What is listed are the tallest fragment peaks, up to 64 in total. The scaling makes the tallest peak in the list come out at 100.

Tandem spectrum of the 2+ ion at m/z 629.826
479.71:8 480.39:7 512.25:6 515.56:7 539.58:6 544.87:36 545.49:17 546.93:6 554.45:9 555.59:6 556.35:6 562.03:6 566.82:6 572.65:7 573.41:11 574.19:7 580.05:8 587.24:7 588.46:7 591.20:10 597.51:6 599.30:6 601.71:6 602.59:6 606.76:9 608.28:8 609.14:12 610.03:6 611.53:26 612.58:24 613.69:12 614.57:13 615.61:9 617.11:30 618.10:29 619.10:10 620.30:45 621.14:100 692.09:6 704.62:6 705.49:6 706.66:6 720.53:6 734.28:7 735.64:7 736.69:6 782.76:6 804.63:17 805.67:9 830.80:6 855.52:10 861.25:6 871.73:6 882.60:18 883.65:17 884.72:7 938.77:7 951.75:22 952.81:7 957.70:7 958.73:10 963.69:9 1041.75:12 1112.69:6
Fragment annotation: 621.14 = p-H2O++ | 544.87 = y10++ | 951.75 = y9 | 804.63 = y8 | 1041.75 = b10 | 573.41 = y11++ | 855.52 = b8 | 805.67 = y8 isotope | 952.81 = y9 isotope | 588.46 = y6 | 556.35 = b5 | 1112.69 = b11
Ranked matches:
- LGHFTDAIADAK, 99%
Molecular formula: C56H87N15O18
Cleavages seen: 9 of 11
Measured neutral mass: 1257.637 Da
Order taken from the database: A7-I8, A9-D10

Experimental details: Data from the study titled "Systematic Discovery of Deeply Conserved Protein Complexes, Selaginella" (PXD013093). Organism(s): Selaginella moellendorffii. Protease for the digest: trypsin. Which instrument? Orbitrap Fusion Lumos. Low-resolution MS/MS; allow 0.5 m/z on fragment masses.